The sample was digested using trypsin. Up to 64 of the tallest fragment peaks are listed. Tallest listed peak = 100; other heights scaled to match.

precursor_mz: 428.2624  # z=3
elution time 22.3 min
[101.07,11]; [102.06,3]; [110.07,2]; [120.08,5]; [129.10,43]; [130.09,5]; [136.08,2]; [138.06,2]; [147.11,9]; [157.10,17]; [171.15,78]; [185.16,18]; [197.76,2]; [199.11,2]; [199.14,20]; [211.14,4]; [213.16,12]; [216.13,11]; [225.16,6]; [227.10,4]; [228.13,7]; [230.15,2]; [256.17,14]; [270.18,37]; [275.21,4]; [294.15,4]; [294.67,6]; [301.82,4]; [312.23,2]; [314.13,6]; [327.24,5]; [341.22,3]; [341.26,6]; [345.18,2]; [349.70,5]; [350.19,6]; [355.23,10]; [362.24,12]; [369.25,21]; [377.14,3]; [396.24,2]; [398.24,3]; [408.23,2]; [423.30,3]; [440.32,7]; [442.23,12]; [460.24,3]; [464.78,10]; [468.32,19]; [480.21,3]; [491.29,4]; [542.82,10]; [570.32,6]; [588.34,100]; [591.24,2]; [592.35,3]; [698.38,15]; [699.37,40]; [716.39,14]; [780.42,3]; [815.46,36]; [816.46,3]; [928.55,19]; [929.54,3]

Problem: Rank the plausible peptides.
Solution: VVGVLVQPESKK, probability 99%

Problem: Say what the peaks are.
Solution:
102.06	imm E
129.10	y1-H2O
130.09	y1-NH3
147.11	y1
157.10	internal-VG
171.15	a2
185.16	internal-VL-CO
199.11	internal-PE-CO
199.14	b2
213.16	internal-VL
216.13	internal-SK
227.10	internal-PE
228.13	internal-VQ
256.17	b3
270.18	internal-GVL
275.21	y2
294.67	y5++
312.23	internal-VLV
314.13	internal-PES
327.24	a4
341.22	internal-LVQ
345.18	internal-ESK
349.70	y6-H2O++
350.19	y6-NH3++
355.23	b4
362.24	y3
369.25	internal-VGVL
408.23	y7++
440.32	a5
442.23	internal-PESK
464.78	y8++
468.32	b5
491.29	y4
542.82	y10++
570.32	y5-H2O
588.34	y5
592.35	y11++
698.38	y6-H2O
699.37	y6-NH3
716.39	y6
815.46	y7
928.55	y8

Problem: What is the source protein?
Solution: Transmembrane 9 superfamily member (SMACR_03025, A0A8S8ZL13), residues 200 to 211.

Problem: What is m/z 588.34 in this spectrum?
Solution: The annotation at m/z 588.34 is y5, which stands for the last 5 residues (PESKK), charge 1+.

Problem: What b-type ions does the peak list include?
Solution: b2, b3, b4 and b5.